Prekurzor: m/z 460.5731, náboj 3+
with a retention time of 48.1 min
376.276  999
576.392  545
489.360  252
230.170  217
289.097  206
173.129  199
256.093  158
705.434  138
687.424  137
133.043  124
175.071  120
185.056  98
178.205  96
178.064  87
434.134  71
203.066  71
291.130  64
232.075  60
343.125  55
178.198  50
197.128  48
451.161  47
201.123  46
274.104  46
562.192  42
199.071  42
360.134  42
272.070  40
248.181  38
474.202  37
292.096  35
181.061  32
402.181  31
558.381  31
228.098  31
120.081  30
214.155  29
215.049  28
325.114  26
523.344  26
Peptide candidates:
1. DSAC[Carbamidomethyl]QLESLK[TMT6plex], probability 0.99
Modified residues: carbamidomethylation on C4 and a TMT 6/10/11-plex tag on K10
Mass error: +0.7 ppm
Matched intensity: 81%
Cleavages seen: 8 of 9
Source protein: Ribonuclease inhibitor (Rnh1, Q91VI7)
Residues: 191-200
Species: Mus musculus
Interpreted peaks: {"376.276": "y1", "489.360": "y2", "576.392": "y3", "705.434": "y4", "203.066": "b2", "274.104": "b3", "434.134": "b4", "562.192": "b5", "558.381": "y3-H2O", "687.424": "y4-H2O", "185.056": "b2-H2O", "256.093": "b3-H2O", "175.071": "a2", "173.129": "SL-CO internal", "201.123": "SL internal", "232.075": "AC[Carbamidomethyl] internal", "289.097": "C[Carbamidomethyl]Q internal", "360.134": "AC[Carbamidomethyl]Q internal", "402.181": "C[Carbamidomethyl]QL internal", "133.043": "Imm-C(cam)", "230.170": "whole tag"}

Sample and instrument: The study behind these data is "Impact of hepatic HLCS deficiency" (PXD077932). Species of origin: Mus musculus. Recorded for this sample: run type: fraction series; material: liver; genotype: Hlcs floxed; time: 24 h fasted; tmt mix: eGFP-injected control and iCre-injected Hlcs liver knockout; fraction: 10. Protease for the digest: trypsin. The mass spectrometer used was Orbitrap Fusion Lumos, with HCD as the fragmentation method.